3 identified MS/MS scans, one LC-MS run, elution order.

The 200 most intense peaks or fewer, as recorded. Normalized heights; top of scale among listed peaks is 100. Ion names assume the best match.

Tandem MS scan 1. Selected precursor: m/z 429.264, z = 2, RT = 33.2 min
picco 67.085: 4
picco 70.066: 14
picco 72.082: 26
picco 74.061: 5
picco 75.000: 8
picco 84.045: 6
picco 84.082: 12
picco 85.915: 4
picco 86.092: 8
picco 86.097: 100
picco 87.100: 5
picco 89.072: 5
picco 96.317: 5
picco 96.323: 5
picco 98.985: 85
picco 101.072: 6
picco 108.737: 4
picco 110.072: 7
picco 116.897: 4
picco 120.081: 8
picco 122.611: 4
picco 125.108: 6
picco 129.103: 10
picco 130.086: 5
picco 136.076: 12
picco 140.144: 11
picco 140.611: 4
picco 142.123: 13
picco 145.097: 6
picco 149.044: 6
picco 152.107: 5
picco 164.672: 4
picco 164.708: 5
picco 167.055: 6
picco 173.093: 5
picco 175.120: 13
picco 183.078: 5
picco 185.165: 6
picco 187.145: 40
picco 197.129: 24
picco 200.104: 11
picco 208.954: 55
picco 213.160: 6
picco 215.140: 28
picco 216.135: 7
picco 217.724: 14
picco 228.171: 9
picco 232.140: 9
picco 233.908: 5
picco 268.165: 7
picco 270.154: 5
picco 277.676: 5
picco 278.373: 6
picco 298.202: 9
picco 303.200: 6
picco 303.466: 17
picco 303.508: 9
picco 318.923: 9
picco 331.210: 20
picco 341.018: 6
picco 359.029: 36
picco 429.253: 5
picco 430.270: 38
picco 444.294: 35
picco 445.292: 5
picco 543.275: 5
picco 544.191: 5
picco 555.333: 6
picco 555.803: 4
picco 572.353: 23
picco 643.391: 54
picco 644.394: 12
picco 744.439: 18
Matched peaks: y1 = 175.12, y2 = 232.14, y3 = 331.21, y4 = 444.29, y5 = 572.35, y6 = 643.39, y7 = 744.44, b2 = 215.14, y5-NH3 = 555.33, b2-H2O = 197.13, b3-H2O = 268.17, a2 = 187.15, int. TA-CO = 145.10, int. TA = 173.09, int. LV-CO = 185.17, int. AQ = 200.10, int. LV = 213.16, imm V = 72.08, imm T = 74.06, imm Q-NH3 = 84.05, imm L/I = 86.10, imm Q = 101.07, imm L/I+i = 87.10, y6+i = 644.39
Interpretation: LTAQLVGR
Confidence in the match: almost certain, 99%
Modified residues: none
Precursor neutral mass: 856.513 Da

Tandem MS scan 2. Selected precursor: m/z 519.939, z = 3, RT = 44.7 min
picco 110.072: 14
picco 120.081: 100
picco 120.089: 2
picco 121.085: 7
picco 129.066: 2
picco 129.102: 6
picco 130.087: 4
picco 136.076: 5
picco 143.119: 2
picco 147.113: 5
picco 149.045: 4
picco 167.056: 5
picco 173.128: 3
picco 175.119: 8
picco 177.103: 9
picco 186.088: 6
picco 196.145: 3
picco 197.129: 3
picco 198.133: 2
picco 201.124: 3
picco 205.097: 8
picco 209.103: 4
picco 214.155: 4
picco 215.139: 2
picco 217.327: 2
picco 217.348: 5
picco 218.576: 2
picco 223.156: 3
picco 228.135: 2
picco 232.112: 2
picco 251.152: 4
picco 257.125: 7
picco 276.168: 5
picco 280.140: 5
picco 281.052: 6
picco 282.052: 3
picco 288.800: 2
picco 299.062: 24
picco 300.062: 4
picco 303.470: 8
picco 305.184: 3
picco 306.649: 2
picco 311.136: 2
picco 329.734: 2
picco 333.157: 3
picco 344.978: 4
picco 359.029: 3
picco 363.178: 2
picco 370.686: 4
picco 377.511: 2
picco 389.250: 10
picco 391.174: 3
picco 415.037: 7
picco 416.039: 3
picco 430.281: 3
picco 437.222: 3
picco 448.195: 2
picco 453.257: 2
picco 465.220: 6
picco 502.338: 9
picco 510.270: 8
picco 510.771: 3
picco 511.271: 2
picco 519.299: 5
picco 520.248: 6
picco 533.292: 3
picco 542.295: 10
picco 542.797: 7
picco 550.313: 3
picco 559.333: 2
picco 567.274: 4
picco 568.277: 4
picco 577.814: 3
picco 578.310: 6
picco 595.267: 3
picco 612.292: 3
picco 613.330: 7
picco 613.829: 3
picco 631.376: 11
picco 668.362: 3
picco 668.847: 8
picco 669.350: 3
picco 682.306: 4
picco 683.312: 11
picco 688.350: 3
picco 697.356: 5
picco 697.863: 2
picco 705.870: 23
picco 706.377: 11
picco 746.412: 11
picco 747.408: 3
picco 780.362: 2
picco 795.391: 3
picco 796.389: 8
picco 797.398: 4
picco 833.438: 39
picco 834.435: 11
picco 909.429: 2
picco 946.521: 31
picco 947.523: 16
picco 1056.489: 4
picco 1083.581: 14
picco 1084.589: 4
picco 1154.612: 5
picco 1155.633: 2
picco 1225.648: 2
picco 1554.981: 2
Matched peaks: y1 = 175.12, y2 = 276.17, y3 = 389.25, y4 = 502.34, y5 = 631.38, y6 = 746.41, y7 = 833.44, y8 = 946.52, y9 = 1083.58, y9^2 = 542.30, y10 = 1154.61, y10^2 = 577.81, y11 = 1225.65, y11^2 = 613.33, y13^2 = 705.87, b2 = 205.10, b3 = 333.16, b6 = 612.29, b6^2 = 306.65, b10 = 1056.49, y9-H2O^2 = 533.29, y12-H2O^2 = 668.36, y12-NH3^2 = 668.85, y13-NH3^2 = 697.36, b6-NH3 = 595.27, b8-NH3 = 795.39, b9-H2O = 909.43, a2 = 177.10, int. LS-CO = 173.13, int. GQ = 186.09, int. LT-H2O = 197.13, int. LS = 201.12, int. AH = 209.10, int. LT = 215.14, int. HL-CO = 223.16, int. HL = 251.15, int. GQA = 257.13, int. AAH = 280.14, imm H = 110.07, imm F = 120.08, imm F+i = 121.09, y9^2+i = 542.80, y11^2+i = 613.83, y12-NH3^2+i = 669.35, y13-NH3^2+i = 697.86, y13^2+i = 706.38, y6+i = 747.41, y7+i = 834.44, y8+i = 947.52, y9+i = 1084.59
Interpretation: FGQAAHLSDELLTR
Confidence in the match: almost certain, 99%
Modified residues: none
Precursor neutral mass: 1556.795 Da

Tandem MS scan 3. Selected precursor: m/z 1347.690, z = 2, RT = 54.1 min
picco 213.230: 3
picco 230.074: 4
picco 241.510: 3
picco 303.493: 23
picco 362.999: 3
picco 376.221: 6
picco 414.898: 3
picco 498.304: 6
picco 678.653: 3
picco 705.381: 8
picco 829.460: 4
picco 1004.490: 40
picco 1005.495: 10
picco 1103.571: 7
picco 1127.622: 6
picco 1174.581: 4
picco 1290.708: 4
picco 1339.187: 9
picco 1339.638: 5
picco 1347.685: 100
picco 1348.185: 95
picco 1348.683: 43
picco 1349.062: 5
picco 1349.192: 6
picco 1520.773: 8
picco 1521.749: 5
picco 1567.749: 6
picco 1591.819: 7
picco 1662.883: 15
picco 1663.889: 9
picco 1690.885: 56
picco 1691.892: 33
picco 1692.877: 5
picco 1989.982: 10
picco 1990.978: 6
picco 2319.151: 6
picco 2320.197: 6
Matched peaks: y4 = 376.22, y7 = 705.38, y10 = 1004.49, y11 = 1103.57, y12 = 1174.58, y15 = 1567.75, b4 = 498.30, b7 = 829.46, b10 = 1127.62, b13 = 1520.77, b14 = 1591.82, b15 = 1690.89, b18 = 1989.98, b21 = 2319.15, a15 = 1662.88, prec-NH3^2 = 1339.19, prec^2 = 1347.69, y10+i = 1005.50, prec^2+i = 1348.19, prec^2+2i = 1348.68, prec^2+3i = 1349.19, a15+i = 1663.89, b15+i = 1691.89, b18+i = 1990.98
Interpretation: RLEVPAYGLQYTEAVPSDSLESAAK
Confidence in the match: highly likely, 90%
Modified residues: none
Precursor neutral mass: 2693.365 Da

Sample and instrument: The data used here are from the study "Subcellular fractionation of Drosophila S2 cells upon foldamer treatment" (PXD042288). Sample source (organism): Drosophila melanogaster. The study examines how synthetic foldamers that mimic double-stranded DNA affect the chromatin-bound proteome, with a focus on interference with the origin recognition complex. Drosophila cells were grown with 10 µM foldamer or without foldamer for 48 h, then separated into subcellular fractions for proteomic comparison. Enzyme used for proteolysis: trypsin. Data were collected with HCD fragmentation on Q Exactive HF.